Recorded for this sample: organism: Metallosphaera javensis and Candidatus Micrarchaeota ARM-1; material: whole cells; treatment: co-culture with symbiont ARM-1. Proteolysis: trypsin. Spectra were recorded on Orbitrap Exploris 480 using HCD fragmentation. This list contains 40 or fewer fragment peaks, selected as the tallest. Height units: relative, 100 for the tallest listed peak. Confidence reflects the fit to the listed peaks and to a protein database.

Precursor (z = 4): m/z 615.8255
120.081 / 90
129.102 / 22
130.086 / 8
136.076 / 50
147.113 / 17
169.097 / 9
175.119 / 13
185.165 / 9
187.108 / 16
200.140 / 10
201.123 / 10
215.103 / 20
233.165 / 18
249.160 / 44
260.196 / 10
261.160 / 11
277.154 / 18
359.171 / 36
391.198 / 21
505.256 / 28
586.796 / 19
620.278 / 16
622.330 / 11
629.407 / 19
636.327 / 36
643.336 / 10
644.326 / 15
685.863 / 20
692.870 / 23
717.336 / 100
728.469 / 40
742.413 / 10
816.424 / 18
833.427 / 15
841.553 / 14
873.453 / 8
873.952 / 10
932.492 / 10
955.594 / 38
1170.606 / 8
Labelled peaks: 175.119: y1 | 505.256: y4 | 620.278: y5 | 717.336: y6 | 359.171: y6^2+ | 644.326: b6 | 586.796: b11^2+ | 636.327: b12^2+ | 692.870: b13^2+ | 187.108: int DV-28 | 215.103: int DV | 233.165: int IF-28 | 261.160: int IF | 120.081: imm F
Match: KTEDAVKDADVVIFLVPDMAQR
Probability correct: 0.90
Other contenders: none close
PTMs: none | Monoisotopic mass: 2459.2730 Da | Share of listed intensity explained: 49% | Bond coverage: 8 of 21 | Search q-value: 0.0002 | Neutral mass: 2459.273 Da
Probably co-isolated: LYNIVANLIAK (2+), giving 147.113: y1 | 277.154: b2 | 391.198: b3 | 728.469: y7 | 841.553: y8 | 955.594: y9